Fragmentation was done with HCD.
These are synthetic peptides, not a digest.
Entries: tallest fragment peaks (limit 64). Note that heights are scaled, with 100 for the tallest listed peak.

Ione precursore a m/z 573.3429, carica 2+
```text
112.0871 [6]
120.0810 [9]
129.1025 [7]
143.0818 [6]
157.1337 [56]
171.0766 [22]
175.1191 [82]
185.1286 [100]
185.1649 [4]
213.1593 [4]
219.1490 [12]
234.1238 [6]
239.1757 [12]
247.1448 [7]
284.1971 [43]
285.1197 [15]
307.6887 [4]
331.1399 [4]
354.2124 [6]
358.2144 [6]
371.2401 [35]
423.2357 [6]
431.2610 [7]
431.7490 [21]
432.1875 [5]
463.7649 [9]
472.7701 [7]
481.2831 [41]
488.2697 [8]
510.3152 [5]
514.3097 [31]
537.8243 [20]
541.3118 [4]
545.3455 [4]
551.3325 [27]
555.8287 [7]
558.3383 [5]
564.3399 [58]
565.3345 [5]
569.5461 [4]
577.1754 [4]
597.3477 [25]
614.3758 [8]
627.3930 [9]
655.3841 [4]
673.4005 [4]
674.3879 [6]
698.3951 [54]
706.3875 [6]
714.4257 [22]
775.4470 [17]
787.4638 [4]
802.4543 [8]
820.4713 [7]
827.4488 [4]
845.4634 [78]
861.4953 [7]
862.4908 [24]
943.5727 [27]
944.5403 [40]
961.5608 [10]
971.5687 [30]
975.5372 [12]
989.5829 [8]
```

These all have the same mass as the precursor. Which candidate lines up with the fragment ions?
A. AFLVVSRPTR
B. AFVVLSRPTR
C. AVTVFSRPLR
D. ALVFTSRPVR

Candidate D. The b and y ions that match come to 5 for A, 3 for B, 4 for C and 15 for D.

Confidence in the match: high, 99%
Ions assigned: 112.0871 is imm(R-NH3), 120.0810 is imm(F), 157.1337 is a2, 175.1191 is y1, 185.1286 is b2, 185.1649 is int. LV-CO, 213.1593 is int. LV, 219.1490 is int. VF-CO, 247.1448 is int. VF, 284.1971 is b3, 307.6887 is y5²⁺, 354.2124 is y3-NH3, 358.2144 is y6²⁺, 371.2401 is y3, 423.2357 is y7-NH3²⁺, 431.2610 is b4, 431.7490 is y7²⁺, 472.7701 is y8-NH3²⁺, 481.2831 is y8²⁺, 510.3152 is y4-NH3, 537.8243 is y9²⁺, 564.3399 is p-H2O²⁺, 597.3477 is y5-NH3, 614.3758 is y5, 698.3951 is y6-NH3, 775.4470 is b7, 845.4634 is y7-NH3, 862.4908 is y7, 943.5727 is a9, 944.5403 is y8-NH3, 961.5608 is y8, 971.5687 is b9